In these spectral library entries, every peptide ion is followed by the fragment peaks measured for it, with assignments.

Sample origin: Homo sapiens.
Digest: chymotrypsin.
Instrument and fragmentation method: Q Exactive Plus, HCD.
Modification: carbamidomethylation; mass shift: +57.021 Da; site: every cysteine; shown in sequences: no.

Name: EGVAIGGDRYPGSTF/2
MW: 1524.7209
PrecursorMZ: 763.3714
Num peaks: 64
101.071 5
102.055 3 a1+
110.071 5
117.387 6
120.081 14 imm F
129.102 16
132.102 4
136.076 11 imm Y
143.118 5 int(VA-CO)
150.058 4
157.133 12 int(AI-CO)
159.076 5 a2+
166.086 13 y1+
169.061 5 b2-H2O+
171.113 5 int(VA)
182.081 4
185.128 7 int(AI)
185.164 3
187.071 24 b2+
189.086 3 int(ST)
189.123 4
200.139 7
210.025 12
216.098 4
228.134 10 int(GVA)
229.155 9
240.133 17
258.145 6 a3+
263.141 5
267.134 10 y2+
268.129 22 b3-H2O+
286.139 34 b3+
311.170 11
325.150 3
329.182 6 a4+
339.166 21 b4-H2O+
343.160 4 int(IGGD)
354.202 4
357.177 28 b4+
371.193 6
424.254 5
425.240 4
442.265 9 a5+
470.259 5 b5+
508.239 18 y5+
511.241 4
568.323 6
629.347 4
738.638 5
753.868 6
754.362 10 precursor-H2O++
827.403 8 y7+
855.429 6 b9+
891.386 5
942.430 4 y8+
990.492 7 a10+
999.451 16 y9+
1018.493 9 b10+
1020.449 4
1056.471 100 y10+
1169.561 28 y11+
1172.559 3 b12+
1240.597 22 y12+
1259.590 5 b13+
Estimated probability: 90%

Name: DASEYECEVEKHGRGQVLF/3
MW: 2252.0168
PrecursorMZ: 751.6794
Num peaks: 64
102.055 9 imm E
110.072 9 imm H
120.081 27 imm F
129.102 47
132.102 10
136.076 21 imm Y
141.066 10
159.076 100 a2+
166.086 27 y1+
173.129 11
187.071 61 b2+
187.145 8
189.087 14 int(SE-CO)
199.072 14 int(SE-H2O)
201.123 11
210.025 29
217.082 22 int(SE)
228.098 8
229.154 9
246.107 8 a3+
256.093 18 b3-H2O+
274.101 15 b3+
279.171 8 y2+
293.113 8 int(EY)
385.136 16 b4-H2O+
529.237 17
540.259 9
641.334 13
663.344 9
669.010 11
669.338 19
676.866 8
677.366 10
719.404 13
719.894 9
742.409 51
742.912 65
761.876 8
776.440 20 y7+
779.894 22 y13++
786.860 10
787.363 12
835.411 11 y14-H2O++
843.405 18
844.411 34 y14++
845.402 11
886.335 10
894.904 12
913.501 22 y8+
917.446 10
925.945 50 y15++
951.442 14
961.995 9
981.463 9 y16-H2O++
982.441 10
988.429 9
990.472 19 y16++
1003.008 8
1033.985 37 y17++
1041.594 10 y9+
1095.513 11
1143.493 8
1144.489 9
1170.636 8 y10+
Estimated probability: 99%

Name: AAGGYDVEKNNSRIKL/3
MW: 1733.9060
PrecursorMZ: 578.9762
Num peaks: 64
101.071 2 int(AG-CO)
102.055 2 imm E
110.072 4
115.087 59 a2+
120.081 3
129.066 3 int(AG)
129.102 19
132.102 3 y1+
136.075 18 imm Y
143.081 39 b2+
186.123 3
193.096 3
200.103 5 b3+
240.133 3
257.124 3 b4+
260.196 4 y2+
278.113 3 int(GGY)
279.096 4 int(YD)
321.156 3
336.119 3 int(GYD)
382.706 3
393.140 8 int(GGYD)
444.225 3
449.903 3
464.222 3
486.801 4 y8++
487.594 3
492.208 4
503.923 2
509.598 15
512.612 3 y13+++
515.274 24
524.606 3
531.617 8 y14+++
535.308 2
551.325 6 y9++
555.294 7 y15+++
558.622 2
592.824 3
600.856 12 y10++
616.412 3 y5+
658.369 17 y11++
664.328 3
665.839 4
674.351 4
702.860 2
713.411 3
715.864 3
721.354 4
729.864 11
730.468 4
731.372 18
739.900 9 y12++
740.392 13
759.899 3 y13-NH3++
766.892 4
768.411 13 y13++
787.917 4 y14-H2O++
788.411 14 y14-NH3++
796.921 100 y14++
832.440 23 y15++
844.499 12 y7+
972.595 9 y8+
1101.638 10 y9+
Estimated probability: 99%

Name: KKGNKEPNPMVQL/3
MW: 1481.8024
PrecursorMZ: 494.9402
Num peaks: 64
101.071 36 imm Q
104.053 6 imm M
110.072 19
115.087 17
120.081 12
129.066 10
129.102 85 b2++
132.102 74 y1+
136.076 17
153.102 7
173.128 6
182.081 8
197.128 45
201.105 14 int(PM-CO)
207.113 5
212.103 24 int(PN)
215.139 12
228.134 8 int(VQ)
229.100 19 int(PM)
242.150 26 y2-H2O+
243.133 48 y2-NH3+
298.096 5
326.179 8
328.168 9 int(PMV)
331.853 8
350.202 13
375.532 6
385.222 7
448.751 11 b8++
454.239 7
459.245 6
462.763 7
467.759 12
488.603 20
489.267 8 precursor-NH3+++
489.593 6
497.276 19 b9++
506.783 9
516.286 14
524.798 45
545.249 11
545.773 6
547.303 7
554.285 22 b10-NH3++
562.797 100 b10++
570.807 10
574.334 9
589.821 9
598.338 15
603.820 18 b11-NH3++
612.331 87 b11++
616.284 7
618.315 7
619.836 6
620.342 12
620.845 18
667.366 7
667.852 13 b12-NH3++
676.363 18 b12++
685.404 7 b6+
744.339 6
896.491 13 b8+
995.564 9
1012.547 8
Estimated probability: 99%

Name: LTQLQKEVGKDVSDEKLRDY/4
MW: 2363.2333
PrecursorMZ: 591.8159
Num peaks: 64
101.071 25 imm Q
110.072 14
120.081 13
129.102 100
136.076 35 imm Y
142.123 22
152.107 14
166.086 11
169.134 13
182.081 19 y1+
186.124 15 int(GK)
187.144 49 a2+
197.128 16 b2-H2O+
210.025 12
214.155 10 int(QL-CO)
215.139 33 b2+
230.114 23 int(TQ)
240.134 21
242.150 16 int(QL)
325.187 17 b3-H2O+
343.197 16 b3+
347.698 9 y5++
395.206 9
403.214 50 y6-H2O++
412.219 46 y6++
453.209 13 y3+
513.250 9 y8++
534.030 14
534.279 15
534.749 10
562.784 13 y9++
563.545 15 y19++++
563.793 26 y19++++ isotope
564.045 16 y19++++ 2nd isotope
566.293 40 y4+
587.563 13 precursor-NH3++++
587.820 11
620.293 12 y10++
631.324 25
655.855 12
657.353 10
674.689 26 y17+++
675.023 43 y17+++ isotope
694.386 13 y5+
706.363 12
711.371 24
711.702 54
712.857 28 y12++
715.369 11
717.373 26 y18+++
717.709 50 y18+++ isotope
745.387 16
751.057 42 y19+++
751.391 76 y19+++ isotope
754.384 12
762.391 22 y13++
769.423 13
771.412 22 b14++
794.928 9
823.432 13 y6+
826.908 11 y14++
890.955 17 y15++
938.453 10 y7+
1025.486 19 y8+
Estimated probability: 99%

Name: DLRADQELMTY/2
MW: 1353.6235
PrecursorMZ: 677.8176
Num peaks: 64
101.071 2 imm Q
102.055 6 imm E
104.053 38 imm M
104.608 6
104.720 2
110.071 2
116.058 2
119.049 2
119.169 5
129.102 5
136.075 23 imm Y
160.079 7
165.054 17
169.134 2
182.081 63 y1+
201.123 6 a2+
205.100 12 int(MT-CO)
215.084 3 int(MT-H2O)
217.136 3 int(LM-CO)
233.095 31 int(MT)
237.122 9
245.131 2 int(LM)
265.117 15 y2-H2O+
283.128 93 y2+
293.112 6
346.179 4 int(LMT)
350.174 3 b6++
385.217 6 b3+
396.158 20 y3-H2O+
400.698 4
405.690 3 b7-H2O++
406.182 5 b7-NH3++
414.169 6 y3+
414.695 16 b7++
448.235 2
448.727 2
456.256 5 b4+
457.242 4
462.725 2 b8-NH3++
471.237 8 b8++
509.241 4 y4-H2O+
571.283 21 b5+
587.281 9 b10++
611.298 3 y10-H2O++
668.815 9 precursor-H2O++
699.340 16 b6+
713.354 7
800.388 10 a7+
811.357 4 b7-NH3+
826.437 5
828.382 98 b7+
913.471 22 a8+
923.451 3 b8-H2O+
924.448 4 b8-NH3+
929.462 3
941.467 100 b8+
957.475 4
1044.513 38 a9+
1072.506 76 b9+
1129.524 5
1145.563 5 a10+
1155.551 8 b10-H2O+
1156.531 4 b10-NH3+
1173.558 9 b10+
Estimated probability: 99%